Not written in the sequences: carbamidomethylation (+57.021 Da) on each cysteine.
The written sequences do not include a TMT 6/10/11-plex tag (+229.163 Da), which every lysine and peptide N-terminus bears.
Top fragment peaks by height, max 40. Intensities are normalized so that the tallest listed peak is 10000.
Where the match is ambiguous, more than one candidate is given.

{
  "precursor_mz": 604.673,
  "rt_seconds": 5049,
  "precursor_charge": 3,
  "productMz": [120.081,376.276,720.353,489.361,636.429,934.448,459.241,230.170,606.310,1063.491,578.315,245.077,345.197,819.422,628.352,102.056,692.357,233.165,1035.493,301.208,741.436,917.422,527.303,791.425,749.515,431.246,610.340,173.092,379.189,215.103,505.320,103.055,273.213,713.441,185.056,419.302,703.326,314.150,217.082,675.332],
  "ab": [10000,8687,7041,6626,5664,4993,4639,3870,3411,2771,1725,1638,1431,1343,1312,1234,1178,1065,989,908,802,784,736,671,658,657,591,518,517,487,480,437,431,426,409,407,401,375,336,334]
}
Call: DNFNVDEIFLK (very strong, 99%)
Monoisotopic mass: 1810.9871 Da | Matched intensity: 88% | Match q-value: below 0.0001 | Protein's organism: Mus musculus | Observed mass: 1810.997 Da | Order not shown by the fragments: none
Fragment matches: 102.056 is E immonium | 120.081 is F immonium | 215.103 is internal VD | 217.082 is internal DE-CO | 230.170 is tag ion | 245.077 is internal DE | 345.197 is b1 | 376.276 is y1 | 431.246 is a2 | 459.241 is b2 | 489.361 is y2 | 578.315 is a3 | 606.310 is b3 | 636.429 is y3 | 692.357 is a4 | 703.326 is b4-NH3 | 720.353 is b4 | 749.515 is y4 | 791.425 is a5 | 819.422 is b5 | 917.422 is b6-NH3 | 934.448 is b6 | 1035.493 is a7 | 1063.491 is b7

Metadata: Sample organism: Mus musculus. The sample: material: skeletal muscle. The digesting enzyme was trypsin. Which instrument? Q Exactive HF.